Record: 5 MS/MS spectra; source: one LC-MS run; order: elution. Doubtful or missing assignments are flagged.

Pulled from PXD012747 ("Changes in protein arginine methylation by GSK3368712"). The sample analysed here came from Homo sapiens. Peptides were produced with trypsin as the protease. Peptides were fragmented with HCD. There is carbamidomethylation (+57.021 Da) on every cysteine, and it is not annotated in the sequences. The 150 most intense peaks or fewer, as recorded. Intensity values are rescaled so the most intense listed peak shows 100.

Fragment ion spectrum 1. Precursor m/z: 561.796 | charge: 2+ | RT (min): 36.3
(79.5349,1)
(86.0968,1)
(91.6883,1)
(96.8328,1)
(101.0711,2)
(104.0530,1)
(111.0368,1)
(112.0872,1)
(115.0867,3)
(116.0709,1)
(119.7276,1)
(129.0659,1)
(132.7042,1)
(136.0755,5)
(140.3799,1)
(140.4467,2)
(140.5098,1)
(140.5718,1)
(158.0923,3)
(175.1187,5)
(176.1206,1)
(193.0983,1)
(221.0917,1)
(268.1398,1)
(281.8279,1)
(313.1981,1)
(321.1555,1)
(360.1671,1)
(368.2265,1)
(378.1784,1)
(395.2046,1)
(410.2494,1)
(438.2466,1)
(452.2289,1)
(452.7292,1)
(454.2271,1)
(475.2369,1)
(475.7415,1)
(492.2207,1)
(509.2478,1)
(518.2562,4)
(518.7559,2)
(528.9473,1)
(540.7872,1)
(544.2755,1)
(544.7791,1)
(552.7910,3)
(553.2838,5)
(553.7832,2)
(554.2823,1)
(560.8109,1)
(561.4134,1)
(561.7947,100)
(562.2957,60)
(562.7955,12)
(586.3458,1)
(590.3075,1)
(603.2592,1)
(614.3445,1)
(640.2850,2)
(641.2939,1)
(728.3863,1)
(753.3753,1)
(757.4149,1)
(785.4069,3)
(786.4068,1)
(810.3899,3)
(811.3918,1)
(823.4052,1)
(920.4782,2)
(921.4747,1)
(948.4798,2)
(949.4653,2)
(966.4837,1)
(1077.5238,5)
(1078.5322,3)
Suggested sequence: GAR(me2)GLMNGYR
Confidence: 85%
Calculated mass: 1121.5764 Da
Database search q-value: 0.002
Protein's organism: Homo sapiens
Explained peaks:
- imm(L/I), 86.0968
- a(2), 101.0711
- imm(M), 104.0530
- imm(R-NH3), 112.0872
- b(2), 129.0659
- imm(Y), 136.0755
- y(1)-NH3, 158.0923
- y(1), 175.1187
- y(1) M+1, 176.1206
- GY-CO internal, 193.0983
- GY internal, 221.0917
- b(3), 313.1981
- y(2)-NH3, 321.1555
- y(3)-NH3, 378.1784
- y(3), 395.2046
- y(4)-NH3, 492.2207
- y(4), 509.2478
- parent-H2O^2, 552.7910
- parent-NH3^2, 553.2838
- parent-NH3^2 M+1, 553.7832
- parent-NH3^2 M+2, 554.2823
- parent^2, 561.7947
- parent^2 M+1, 562.2957
- parent^2 M+2, 562.7955
- a(6), 586.3458
- b(6), 614.3445
- y(5), 640.2850
- y(5) M+1, 641.2939
- b(7), 728.3863
- y(6), 753.3753
- a(8), 757.4149
- b(8), 785.4069
- b(8) M+1, 786.4068
- y(7), 810.3899
- y(7) M+1, 811.3918
- a(9), 920.4782
- a(9) M+1, 921.4747
- b(9), 948.4798

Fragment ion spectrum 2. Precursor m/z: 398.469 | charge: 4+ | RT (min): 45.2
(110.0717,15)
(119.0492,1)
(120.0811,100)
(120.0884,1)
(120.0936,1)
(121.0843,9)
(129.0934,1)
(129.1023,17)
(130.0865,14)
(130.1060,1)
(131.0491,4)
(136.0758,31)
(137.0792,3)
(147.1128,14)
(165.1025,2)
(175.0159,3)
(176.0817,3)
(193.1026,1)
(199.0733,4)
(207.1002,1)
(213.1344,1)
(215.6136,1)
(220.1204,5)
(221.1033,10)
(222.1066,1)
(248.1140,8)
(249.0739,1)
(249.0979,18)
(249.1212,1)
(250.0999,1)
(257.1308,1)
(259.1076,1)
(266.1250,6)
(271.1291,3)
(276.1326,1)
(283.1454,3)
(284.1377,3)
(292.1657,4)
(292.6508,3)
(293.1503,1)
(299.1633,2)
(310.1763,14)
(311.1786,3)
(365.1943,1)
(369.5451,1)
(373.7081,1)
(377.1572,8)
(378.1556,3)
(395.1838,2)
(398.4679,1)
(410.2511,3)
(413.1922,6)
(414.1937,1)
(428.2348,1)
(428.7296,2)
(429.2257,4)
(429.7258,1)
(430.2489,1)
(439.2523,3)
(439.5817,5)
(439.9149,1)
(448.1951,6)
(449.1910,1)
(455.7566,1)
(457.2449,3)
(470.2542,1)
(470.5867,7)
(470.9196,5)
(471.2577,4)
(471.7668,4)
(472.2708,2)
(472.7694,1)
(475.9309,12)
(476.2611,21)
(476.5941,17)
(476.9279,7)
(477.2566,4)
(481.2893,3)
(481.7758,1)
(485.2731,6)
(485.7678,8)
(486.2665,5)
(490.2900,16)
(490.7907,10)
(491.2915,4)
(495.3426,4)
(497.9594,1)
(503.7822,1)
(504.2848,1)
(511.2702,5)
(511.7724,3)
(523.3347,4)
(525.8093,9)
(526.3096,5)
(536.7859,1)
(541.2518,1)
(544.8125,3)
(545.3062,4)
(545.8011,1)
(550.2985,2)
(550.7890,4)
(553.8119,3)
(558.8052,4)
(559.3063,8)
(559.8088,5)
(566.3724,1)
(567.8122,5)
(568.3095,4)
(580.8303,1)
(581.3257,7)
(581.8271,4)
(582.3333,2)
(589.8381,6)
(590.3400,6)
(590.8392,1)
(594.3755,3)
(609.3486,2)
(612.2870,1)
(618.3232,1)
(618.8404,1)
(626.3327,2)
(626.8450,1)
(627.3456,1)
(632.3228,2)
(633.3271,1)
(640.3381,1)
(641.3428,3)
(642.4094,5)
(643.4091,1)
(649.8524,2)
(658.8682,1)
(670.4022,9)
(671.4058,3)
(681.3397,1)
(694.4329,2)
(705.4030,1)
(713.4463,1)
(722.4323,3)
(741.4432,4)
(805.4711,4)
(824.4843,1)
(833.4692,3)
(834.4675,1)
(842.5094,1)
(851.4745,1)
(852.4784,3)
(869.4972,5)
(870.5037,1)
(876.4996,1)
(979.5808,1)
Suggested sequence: FQHQAPR(me2)QLFYK
Confidence: 85%
Calculated mass: 1589.8467 Da
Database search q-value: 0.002
Protein's organism: Homo sapiens
Explained peaks:
- imm(H), 110.0717
- imm(F), 120.0811
- imm(F) M+1, 121.0843
- y(1)-H2O, 129.1023
- y(1)-NH3, 130.0865
- y(1)-H2O M+1, 130.1060
- imm(Y), 136.0758
- imm(Y) M+1, 137.0792
- y(1), 147.1128
- b(3)^2, 207.1002
- b(2)-NH3, 259.1076
- QH internal, 266.1250
- b(4)^2, 271.1291
- b(2), 276.1326
- y(2)-H2O, 292.1657
- y(2), 310.1763
- y(2) M+1, 311.1786
- b(3)-H2O, 395.1838
- parent^4, 398.4679
- PR(me2)Q internal, 410.2511
- b(3), 413.1922
- b(3) M+1, 414.1937
- y(10)^3, 439.2523
- y(3), 457.2449
- QAPR(me2) internal, 481.2893
- y(7)-NH3^2, 481.7758
- y(7)^2, 490.2900
- y(7)^2 M+1, 490.7907
- y(7)^2 M+2, 491.2915
- b(8)^2, 511.2702
- b(8)^2 M+1, 511.7724
- PR(me2)QL internal, 523.3347
- y(8)^2, 525.8093
- y(8)^2 M+1, 526.3096
- b(4), 541.2518
- b(9)-H2O^2, 558.8052
- b(9)^2, 567.8122
- b(9)^2 M+1, 568.3095
- y(9)-NH3^2, 581.3257
- y(9)-NH3^2 M+1, 581.8271
- y(9)-NH3^2 M+2, 582.3333
- y(9)^2, 589.8381
- y(9)^2 M+1, 590.3400
- y(9)^2 M+2, 590.8392
- b(5), 612.2870
- b(10)^2, 641.3428
- y(10)-NH3^2, 649.8524
- PR(me2)QLF internal, 670.4022
- PR(me2)QLF internal M+1, 671.4058
- PR(me2)QLFY internal, 833.4692
- PR(me2)QLFY internal M+1, 834.4675
- y(7), 979.5808

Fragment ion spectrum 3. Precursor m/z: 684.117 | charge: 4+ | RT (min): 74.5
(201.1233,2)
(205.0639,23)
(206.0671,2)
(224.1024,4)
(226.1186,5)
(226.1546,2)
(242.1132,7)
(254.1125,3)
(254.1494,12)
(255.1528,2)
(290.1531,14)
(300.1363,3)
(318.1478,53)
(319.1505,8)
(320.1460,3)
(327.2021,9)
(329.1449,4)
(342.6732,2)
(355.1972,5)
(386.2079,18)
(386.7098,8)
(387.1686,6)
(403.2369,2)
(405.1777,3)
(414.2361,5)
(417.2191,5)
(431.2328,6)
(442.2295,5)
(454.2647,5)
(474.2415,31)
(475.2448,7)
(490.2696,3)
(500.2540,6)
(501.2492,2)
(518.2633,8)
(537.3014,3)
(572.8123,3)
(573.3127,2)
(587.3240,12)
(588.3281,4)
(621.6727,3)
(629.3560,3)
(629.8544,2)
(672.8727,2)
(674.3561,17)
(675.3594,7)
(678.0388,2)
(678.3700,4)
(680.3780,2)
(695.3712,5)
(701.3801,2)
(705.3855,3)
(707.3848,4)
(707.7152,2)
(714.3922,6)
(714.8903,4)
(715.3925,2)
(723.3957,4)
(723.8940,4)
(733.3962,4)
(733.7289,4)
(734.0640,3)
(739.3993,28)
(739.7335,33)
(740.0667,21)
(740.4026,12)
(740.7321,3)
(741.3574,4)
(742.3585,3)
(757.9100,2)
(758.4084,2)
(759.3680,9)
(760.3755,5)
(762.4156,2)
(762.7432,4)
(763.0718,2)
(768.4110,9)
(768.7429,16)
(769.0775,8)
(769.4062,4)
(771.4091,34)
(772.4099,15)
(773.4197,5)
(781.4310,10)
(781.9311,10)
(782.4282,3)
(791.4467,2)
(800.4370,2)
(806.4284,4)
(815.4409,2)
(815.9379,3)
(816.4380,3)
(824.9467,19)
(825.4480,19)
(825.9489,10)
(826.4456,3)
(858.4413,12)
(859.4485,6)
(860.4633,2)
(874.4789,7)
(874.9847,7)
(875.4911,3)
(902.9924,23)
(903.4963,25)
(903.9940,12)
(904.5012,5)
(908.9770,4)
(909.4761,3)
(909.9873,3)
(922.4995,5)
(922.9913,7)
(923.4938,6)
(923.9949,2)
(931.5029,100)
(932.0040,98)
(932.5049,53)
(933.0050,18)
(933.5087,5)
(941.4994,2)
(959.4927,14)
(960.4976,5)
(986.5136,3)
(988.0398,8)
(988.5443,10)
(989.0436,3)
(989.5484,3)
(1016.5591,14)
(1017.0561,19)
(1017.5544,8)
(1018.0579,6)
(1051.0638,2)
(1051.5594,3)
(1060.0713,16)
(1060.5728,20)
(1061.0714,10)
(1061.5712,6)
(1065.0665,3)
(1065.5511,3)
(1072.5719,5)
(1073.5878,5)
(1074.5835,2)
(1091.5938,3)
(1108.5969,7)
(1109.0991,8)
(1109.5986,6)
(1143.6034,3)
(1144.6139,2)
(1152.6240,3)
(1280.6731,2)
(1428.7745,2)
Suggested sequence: M(ox)GLLSPSGIGGVSPR(me2)HALTSPSLGGQGR
Confidence: 85%
Calculated mass: 2732.4392 Da
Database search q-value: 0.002
Protein's organism: Homo sapiens
Explained peaks:
- LS internal, 201.1233
- b(2), 205.0639
- b(2) M+1, 206.0671
- PSG-H2O internal, 224.1024
- PSG internal, 242.1132
- b(3)-CH4SO, 254.1494
- b(3)-CH4SO M+1, 255.1528
- a(3), 290.1531
- b(3)-H2O, 300.1363
- b(3), 318.1478
- b(3) M+1, 319.1505
- IGGV internal, 327.2021
- SPSG internal, 329.1449
- PSGI internal, 355.1972
- y(8)^2, 386.2079
- y(8)^2 M+1, 386.7098
- a(4), 403.2369
- y(4), 417.2191
- b(4), 431.2328
- b(5)-CH4SO, 454.2647
- y(5), 474.2415
- y(5) M+1, 475.2448
- a(5), 490.2696
- b(5)-H2O, 500.2540
- b(5), 518.2633
- y(6), 587.3240
- y(6) M+1, 588.3281
- y(7), 674.3561
- y(7) M+1, 675.3594
- y(21)^3, 678.0388
- y(21)^3 M+1, 678.3700
- b(8)-CH4SO, 695.3712
- y(23)^3, 739.3993
- y(23)^3 M+1, 739.7335
- y(23)^3 M+2, 740.0667
- y(23)^3 M+3, 740.4026
- b(8)-H2O, 741.3574
- b(8)-H2O M+1, 742.3585
- b(8), 759.3680
- b(8) M+1, 760.3755
- y(24)^3, 768.4110
- y(24)^3 M+1, 768.7429
- y(24)^3 M+2, 769.0775
- y(24)^3 M+3, 769.4062
- y(8), 771.4091
- y(8) M+1, 772.4099
- y(8) M+2, 773.4197
- y(15)^2, 781.4310
- y(15)^2 M+1, 781.9311
- y(15)^2 M+2, 782.4282
- y(16)-H2O^2, 815.9379
- y(16)-H2O^2 M+1, 816.4380
- y(16)^2, 824.9467
- y(16)^2 M+1, 825.4480
- y(16)^2 M+2, 825.9489
- y(16)^2 M+3, 826.4456
- y(9), 858.4413
- y(9) M+1, 859.4485
- y(17)^2, 874.4789
- y(17)^2 M+1, 874.9847
- y(17)^2 M+2, 875.4911
- y(18)^2, 902.9924
- y(18)^2 M+1, 903.4963
- y(18)^2 M+2, 903.9940
- y(18)^2 M+3, 904.5012
- y(19)-H2O^2, 922.4995
- y(19)-NH3^2, 922.9913
- y(19)-NH3^2 M+1, 923.4938
- y(19)-NH3^2 M+2, 923.9949
- y(19)^2, 931.5029
- y(19)^2 M+1, 932.0040
- y(19)^2 M+2, 932.5049
- y(19)^2 M+3, 933.0050
- y(10), 959.4927
- y(10) M+1, 960.4976
- y(20)^2, 988.0398
- y(20)^2 M+1, 988.5443
- y(20)^2 M+2, 989.0436
- y(20)^2 M+3, 989.5484
- y(21)^2, 1016.5591
- y(21)^2 M+1, 1017.0561
- y(21)^2 M+2, 1017.5544
- y(21)^2 M+3, 1018.0579
- y(22)-H2O^2, 1051.0638
- y(22)-H2O^2 M+1, 1051.5594
- y(22)^2, 1060.0713
- y(22)^2 M+1, 1060.5728
- y(22)^2 M+2, 1061.0714
- y(22)^2 M+3, 1061.5712
- b(22)-H2O^2, 1065.0665
- b(22)-NH3^2, 1065.5511
- y(11), 1072.5719
- y(23)^2, 1108.5969
- y(23)^2 M+1, 1109.0991
- y(23)^2 M+2, 1109.5986
- y(12), 1143.6034
- y(12) M+1, 1144.6139
- y(13), 1280.6731

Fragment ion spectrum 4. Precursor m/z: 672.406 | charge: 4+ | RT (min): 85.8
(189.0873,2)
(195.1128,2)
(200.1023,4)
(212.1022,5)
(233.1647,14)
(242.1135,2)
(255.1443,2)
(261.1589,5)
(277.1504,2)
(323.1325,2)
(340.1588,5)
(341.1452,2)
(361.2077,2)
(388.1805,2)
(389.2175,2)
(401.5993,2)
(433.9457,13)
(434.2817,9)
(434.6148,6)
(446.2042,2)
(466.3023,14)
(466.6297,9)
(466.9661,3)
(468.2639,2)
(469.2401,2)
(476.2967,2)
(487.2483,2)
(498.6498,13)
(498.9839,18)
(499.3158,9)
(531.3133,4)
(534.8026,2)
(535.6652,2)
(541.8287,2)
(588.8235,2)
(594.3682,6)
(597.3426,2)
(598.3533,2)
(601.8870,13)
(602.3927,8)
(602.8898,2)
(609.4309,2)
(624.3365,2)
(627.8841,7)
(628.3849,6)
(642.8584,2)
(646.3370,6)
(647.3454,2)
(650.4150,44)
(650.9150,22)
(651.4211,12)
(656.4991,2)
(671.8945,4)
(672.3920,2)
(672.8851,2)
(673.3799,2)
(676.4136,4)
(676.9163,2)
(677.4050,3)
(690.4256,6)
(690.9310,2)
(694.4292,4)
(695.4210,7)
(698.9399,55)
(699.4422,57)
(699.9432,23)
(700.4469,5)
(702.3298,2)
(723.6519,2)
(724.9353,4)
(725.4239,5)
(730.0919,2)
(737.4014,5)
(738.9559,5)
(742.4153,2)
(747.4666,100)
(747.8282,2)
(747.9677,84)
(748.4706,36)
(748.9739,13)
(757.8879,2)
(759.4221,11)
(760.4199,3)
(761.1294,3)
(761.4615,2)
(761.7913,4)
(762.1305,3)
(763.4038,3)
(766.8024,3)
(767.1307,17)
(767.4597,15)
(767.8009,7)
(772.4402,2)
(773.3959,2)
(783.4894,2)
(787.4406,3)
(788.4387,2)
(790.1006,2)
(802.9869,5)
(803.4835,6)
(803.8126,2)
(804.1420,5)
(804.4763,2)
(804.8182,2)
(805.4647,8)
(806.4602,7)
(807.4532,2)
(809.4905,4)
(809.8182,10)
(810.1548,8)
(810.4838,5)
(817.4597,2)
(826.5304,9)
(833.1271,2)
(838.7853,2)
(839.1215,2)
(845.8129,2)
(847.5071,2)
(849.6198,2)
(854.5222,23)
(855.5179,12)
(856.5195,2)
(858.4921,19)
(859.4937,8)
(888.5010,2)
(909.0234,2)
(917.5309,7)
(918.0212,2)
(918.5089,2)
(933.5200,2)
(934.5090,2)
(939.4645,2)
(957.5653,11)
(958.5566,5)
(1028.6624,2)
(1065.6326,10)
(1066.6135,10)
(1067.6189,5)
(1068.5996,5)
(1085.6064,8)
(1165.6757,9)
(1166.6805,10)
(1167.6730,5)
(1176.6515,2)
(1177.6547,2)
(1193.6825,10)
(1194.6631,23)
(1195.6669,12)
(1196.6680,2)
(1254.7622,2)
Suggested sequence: FLQPR(me2)LAPNQPPPPLIR(me2)PALAAPR
Confidence: 40%
Explained peaks:
- PP internal, 195.1128
- PN internal, 212.1022
- a(2), 233.1647
- y(2)-NH3, 255.1443
- b(2), 261.1589
- PNQ internal, 340.1588
- b(3), 389.2175
- y(11)^3, 401.5993
- y(12)^3, 433.9457
- y(12)^3 M+1, 434.2817
- y(12)^3 M+2, 434.6148
- y(13)^3, 466.3023
- b(4)-H2O, 468.2639
- b(4)-NH3, 469.2401
- b(8)^2, 476.2967
- y(14)^3, 498.6498
- y(14)^3 M+1, 498.9839
- y(14)^3 M+2, 499.3158
- b(10)-NH3^2, 588.8235
- b(10)^2, 597.3426
- y(11)^2, 601.8870
- y(11)^2 M+1, 602.3927
- y(11)^2 M+2, 602.8898
- y(12)^2, 650.4150
- y(12)^2 M+1, 650.9150
- y(12)^2 M+2, 651.4211
- PR(me2)LAPN internal, 677.4050
- y(13)-NH3^2, 690.4256
- y(13)-NH3^2 M+1, 690.9310
- y(7), 695.4210
- y(13)^2, 698.9399
- y(13)^2 M+1, 699.4422
- y(13)^2 M+2, 699.9432
- y(13)^2 M+3, 700.4469
- y(14)-NH3^2, 738.9559
- y(14)^2, 747.4666
- y(14)^2 M+1, 747.9677
- y(14)^2 M+2, 748.4706
- y(14)^2 M+3, 748.9739
- y(21)^3, 766.8024
- b(6), 783.4894
- y(15)-NH3^2, 802.9869
- y(15)-NH3^2 M+1, 803.4835
- y(22)^3, 809.4905
- y(22)^3 M+1, 809.8182
- y(22)^3 M+2, 810.1548
- y(22)^3 M+3, 810.4838
- a(7), 826.5304
- b(7), 854.5222
- b(7) M+1, 855.5179
- b(7) M+2, 856.5195
- b(9), 1065.6326
- b(10)-NH3, 1176.6515
- b(10)-NH3 M+1, 1177.6547
- b(10), 1193.6825

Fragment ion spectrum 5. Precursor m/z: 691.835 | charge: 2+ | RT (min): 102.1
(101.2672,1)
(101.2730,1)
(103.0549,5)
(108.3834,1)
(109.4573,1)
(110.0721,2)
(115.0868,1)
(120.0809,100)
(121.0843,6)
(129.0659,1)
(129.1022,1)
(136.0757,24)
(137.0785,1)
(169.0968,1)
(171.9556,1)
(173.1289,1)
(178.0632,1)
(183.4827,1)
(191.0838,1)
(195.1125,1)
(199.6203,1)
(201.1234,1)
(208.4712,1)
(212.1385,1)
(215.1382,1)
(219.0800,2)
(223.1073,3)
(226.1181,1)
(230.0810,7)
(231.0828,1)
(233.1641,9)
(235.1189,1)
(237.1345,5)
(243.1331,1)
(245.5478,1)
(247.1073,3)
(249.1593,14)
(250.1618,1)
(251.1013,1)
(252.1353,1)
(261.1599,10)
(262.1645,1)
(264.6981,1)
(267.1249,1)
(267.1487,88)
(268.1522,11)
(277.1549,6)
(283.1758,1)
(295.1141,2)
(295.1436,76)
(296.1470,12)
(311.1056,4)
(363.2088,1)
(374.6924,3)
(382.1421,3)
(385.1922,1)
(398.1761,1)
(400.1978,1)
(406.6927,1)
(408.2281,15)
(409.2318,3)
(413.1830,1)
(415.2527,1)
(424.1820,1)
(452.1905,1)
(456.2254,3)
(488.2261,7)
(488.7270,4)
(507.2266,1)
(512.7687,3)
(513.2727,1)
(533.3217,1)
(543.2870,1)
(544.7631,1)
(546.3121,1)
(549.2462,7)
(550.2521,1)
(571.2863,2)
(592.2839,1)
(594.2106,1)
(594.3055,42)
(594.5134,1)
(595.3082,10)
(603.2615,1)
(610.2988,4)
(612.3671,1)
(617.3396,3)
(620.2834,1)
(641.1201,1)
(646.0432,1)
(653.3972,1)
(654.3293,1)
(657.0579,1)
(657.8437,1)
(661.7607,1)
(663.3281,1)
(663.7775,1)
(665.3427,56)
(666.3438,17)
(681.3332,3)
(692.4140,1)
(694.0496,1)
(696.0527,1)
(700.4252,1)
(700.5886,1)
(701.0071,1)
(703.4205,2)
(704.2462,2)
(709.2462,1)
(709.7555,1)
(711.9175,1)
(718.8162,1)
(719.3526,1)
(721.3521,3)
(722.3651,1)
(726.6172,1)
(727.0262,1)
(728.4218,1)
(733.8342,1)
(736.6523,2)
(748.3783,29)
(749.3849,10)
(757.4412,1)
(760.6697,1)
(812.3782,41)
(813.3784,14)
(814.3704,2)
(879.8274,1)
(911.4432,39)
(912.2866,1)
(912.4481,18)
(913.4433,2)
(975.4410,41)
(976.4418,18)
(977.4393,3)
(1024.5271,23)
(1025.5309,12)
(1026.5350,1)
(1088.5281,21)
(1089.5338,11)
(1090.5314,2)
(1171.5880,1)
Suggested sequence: FFLYM(ox)APR(me2)YM
Confidence: 85%
Calculated mass: 1381.6563 Da
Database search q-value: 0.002
Protein's organism: Homo sapiens
Explained peaks:
- imm(F), 120.0809
- imm(F) M+1, 121.0843
- imm(Y), 136.0757
- imm(Y) M+1, 137.0785
- AP internal, 169.0968
- M(ox)A-CO internal, 191.0838
- M(ox)A internal, 219.0800
- FL-CO internal, 233.1641
- LY-CO internal, 249.1593
- LY-CO internal M+1, 250.1618
- FL internal, 261.1599
- FL internal M+1, 262.1645
- a(2), 267.1487
- a(2) M+1, 268.1522
- LY internal, 277.1549
- b(2), 295.1436
- b(2) M+1, 296.1470
- YM(ox) internal, 311.1056
- y(6)-CH4SO^2, 374.6924
- YM(ox)A internal, 382.1421
- y(6)-NH3^2, 398.1761
- y(6)^2, 406.6927
- b(3), 408.2281
- b(3) M+1, 409.2318
- y(7)-CH4SO^2, 456.2254
- y(7)^2, 488.2261
- y(7)^2 M+1, 488.7270
- y(8)-CH4SO^2, 512.7687
- y(8)-CH4SO^2 M+1, 513.2727
- y(8)^2, 544.7631
- b(4), 571.2863
- y(4), 594.3055
- y(4) M+1, 595.3082
- b(5)-CH4SO, 654.3293
- y(5), 665.3427
- y(5) M+1, 666.3438
- y(6)-CH4SO, 748.3783
- y(6)-CH4SO M+1, 749.3849
- y(6), 812.3782
- y(6) M+1, 813.3784
- y(7)-CH4SO, 911.4432
- y(7)-CH4SO M+1, 912.4481
- y(7)-CH4SO M+2, 913.4433
- y(7), 975.4410
- y(7) M+1, 976.4418
- y(7) M+2, 977.4393
- y(8)-CH4SO, 1024.5271
- y(8)-CH4SO M+1, 1025.5309
- y(8)-CH4SO M+2, 1026.5350
- y(8), 1088.5281
- y(8) M+1, 1089.5338
- y(8) M+2, 1090.5314
- y(9)-CH4SO, 1171.5880